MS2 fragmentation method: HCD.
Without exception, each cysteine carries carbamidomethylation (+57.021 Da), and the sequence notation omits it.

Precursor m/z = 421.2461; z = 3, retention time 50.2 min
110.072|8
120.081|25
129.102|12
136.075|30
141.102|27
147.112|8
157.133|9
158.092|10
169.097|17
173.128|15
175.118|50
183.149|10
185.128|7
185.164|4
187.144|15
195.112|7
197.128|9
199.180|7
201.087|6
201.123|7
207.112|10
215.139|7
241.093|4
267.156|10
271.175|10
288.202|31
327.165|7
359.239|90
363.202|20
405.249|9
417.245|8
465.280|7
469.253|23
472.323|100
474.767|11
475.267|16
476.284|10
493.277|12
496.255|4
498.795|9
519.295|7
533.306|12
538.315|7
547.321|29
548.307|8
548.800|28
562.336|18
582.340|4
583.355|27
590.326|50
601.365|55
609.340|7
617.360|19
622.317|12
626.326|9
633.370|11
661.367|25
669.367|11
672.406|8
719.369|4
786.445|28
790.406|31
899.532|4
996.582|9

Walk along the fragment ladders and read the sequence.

The neutral mass calculated from the precursor m/z 421.2461 and charge 3+ is 1260.716 Da.

Reading from the C-terminal end, the y series starts at water plus a proton (19.018):
y1 175.118: +156.100 = R
y2 288.202: +113.084 = L/I
y3 359.239: +71.037 = A
y4 472.323: +113.084 = L/I
y5 601.365: +129.042 = E
y6 672.406: +71.041 = A
y? 786.445: +114.039 = possibly N, or G + G
y? 899.532: +113.087 = L/I
y? 996.582: +97.050 = P
Interval from the last y ion to the full peptide (MH+): 265.14 = possibly H + K

Stepping through the b ions from the N-terminus, beginning from a proton (1.007):
b2 169.097: +168.090 = possibly A + P
b4 363.202: +194.105 = possibly P + P
b5 476.284: +113.082 = L/I
b6 533.306: +57.022 = G
b7 590.326: +57.020 = G
b8 661.367: +71.041 = A
b9 790.406: +129.039 = E

Given the precursor mass, the b ion at 169.097 and the y ion at 996.582 break bonds that are 97.05 apart: P

The steps fix <168.090>PPLGGAELALR, where a mass stands for residues that they leave open. Any L could be I.

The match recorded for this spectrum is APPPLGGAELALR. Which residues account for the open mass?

168.090 Da is AP, whose residues add up to 168.090.
Calculated mass 1260.719 Da; observed 1260.716 Da.

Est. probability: 0.98
Ion assignments: 141.102 a2, 157.133 int(LA-CO), 158.092 y1-NH3, 169.097 b2, 175.118 y1, 185.128 int(LA), 195.112 int(PP), 201.087 int(AE), 271.175 y2-NH3, 288.202 y2, 359.239 y3, 363.202 b4, 405.249 int(PPPL), 472.323 y4, 476.284 b5, 493.277 int(PPLGGA), 498.795 y10^2, 533.306 b6, 538.315 y11-H2O^2, 547.321 y11^2, 562.336 a7, 583.355 y5-H2O, 590.326 b7, 601.365 y5, 633.370 a8, 661.367 b8, 672.406 y6, 786.445 y8, 790.406 b9, 899.532 y9, 996.582 y10